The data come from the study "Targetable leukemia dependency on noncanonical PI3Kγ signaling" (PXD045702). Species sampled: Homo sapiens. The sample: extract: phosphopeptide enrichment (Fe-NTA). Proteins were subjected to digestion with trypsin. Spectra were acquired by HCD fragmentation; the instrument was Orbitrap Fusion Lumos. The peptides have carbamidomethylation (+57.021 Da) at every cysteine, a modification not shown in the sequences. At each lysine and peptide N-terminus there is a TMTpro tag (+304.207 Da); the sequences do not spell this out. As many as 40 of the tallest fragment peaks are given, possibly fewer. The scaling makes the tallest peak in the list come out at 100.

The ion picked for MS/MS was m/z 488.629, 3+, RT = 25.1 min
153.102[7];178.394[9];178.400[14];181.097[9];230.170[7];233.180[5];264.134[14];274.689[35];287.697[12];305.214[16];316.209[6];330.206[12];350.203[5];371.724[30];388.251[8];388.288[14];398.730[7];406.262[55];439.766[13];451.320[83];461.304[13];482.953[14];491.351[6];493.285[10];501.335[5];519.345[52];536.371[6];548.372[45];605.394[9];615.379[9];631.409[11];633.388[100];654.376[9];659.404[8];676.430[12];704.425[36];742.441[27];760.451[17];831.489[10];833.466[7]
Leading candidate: TLNAET[-18.0106]PK (confidence 90%)
Calculated monoisotopic mass: 1462.8641 Da | Matched intensity: 78% | Bond coverage: 7 of 7 | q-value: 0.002 | From protein: 7SK snRNA methylphosphate capping enzyme (MEPCE, Q7L2J0) | Precursor neutral mass: 1462.865 Da
Fragment matches: 451.320 (y1), 548.372 (y2), 274.689 (y2^2), 631.409 (y3), 316.209 (y3^2), 760.451 (y4), 831.489 (y5), 406.262 (b1), 519.345 (b2), 633.388 (b3), 704.425 (b4), 833.466 (b5), 742.441 (y4-H2O), 371.724 (y4-H2O^2), 501.335 (b2-H2O), 615.379 (b3-H2O), 491.351 (a2), 605.394 (a3), 676.430 (a4), 482.953 (prec-NH3^3), 153.102 (int T[-18.0106]P-CO), 181.097 (int T[-18.0106]P), 305.214 (tag ion)